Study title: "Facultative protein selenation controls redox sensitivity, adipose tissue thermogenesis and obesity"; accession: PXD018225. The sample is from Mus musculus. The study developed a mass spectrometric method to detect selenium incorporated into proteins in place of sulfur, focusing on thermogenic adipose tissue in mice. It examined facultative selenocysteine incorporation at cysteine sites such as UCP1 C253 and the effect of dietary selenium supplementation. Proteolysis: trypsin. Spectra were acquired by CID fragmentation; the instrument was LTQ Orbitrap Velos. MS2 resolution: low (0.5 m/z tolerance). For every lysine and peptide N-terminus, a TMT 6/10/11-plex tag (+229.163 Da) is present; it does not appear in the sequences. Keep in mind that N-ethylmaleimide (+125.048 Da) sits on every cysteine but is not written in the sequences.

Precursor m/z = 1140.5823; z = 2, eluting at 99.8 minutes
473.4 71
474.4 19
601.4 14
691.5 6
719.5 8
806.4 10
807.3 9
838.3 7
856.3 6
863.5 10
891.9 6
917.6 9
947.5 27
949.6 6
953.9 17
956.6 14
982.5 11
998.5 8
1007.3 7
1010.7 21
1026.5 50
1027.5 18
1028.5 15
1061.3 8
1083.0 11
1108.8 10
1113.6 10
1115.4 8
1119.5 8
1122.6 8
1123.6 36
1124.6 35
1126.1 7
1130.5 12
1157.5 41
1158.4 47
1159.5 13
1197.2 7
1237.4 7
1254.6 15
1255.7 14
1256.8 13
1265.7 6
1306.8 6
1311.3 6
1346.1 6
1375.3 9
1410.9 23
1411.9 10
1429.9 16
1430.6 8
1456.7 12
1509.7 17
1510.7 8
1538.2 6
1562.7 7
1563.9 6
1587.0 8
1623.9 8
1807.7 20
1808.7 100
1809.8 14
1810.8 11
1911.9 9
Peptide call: ASMSLSGYMPPLCDPK (confident)
PTMs: only the fixed ones
Calculated monoisotopic mass: 2279.1406 Da
Mass error: +4.2 ppm
Matched intensity: 30%
Backbone bonds with an ion: 5 of 15
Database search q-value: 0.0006
Source protein: Patatin-like phospholipase domain-containing protein 7 (Pnpla7, A2AJ88)
Protein positions: 1081-1096
Observed mass: 2279.150 Da
Order not fixed by the main ion series: A1-L5, Y8-M9, P10-D14, P15-K16
Ion assignments:
| m/z | ion |
|---|---|
| 473.4 | y2 |
| 1026.5 | y6 or b8 |
| 1157.5 | b9 |
| 1123.6 | y7 |
| 1807.7 | b14 |
| 474.4 | y2 isotope |
| 1254.6 | y8 or b10 |
| 1456.7 | y10-H2O |
| 863.5 | b7 |
| 806.4 | b6 |
| 719.5 | b5 |
| 691.5 | a5 |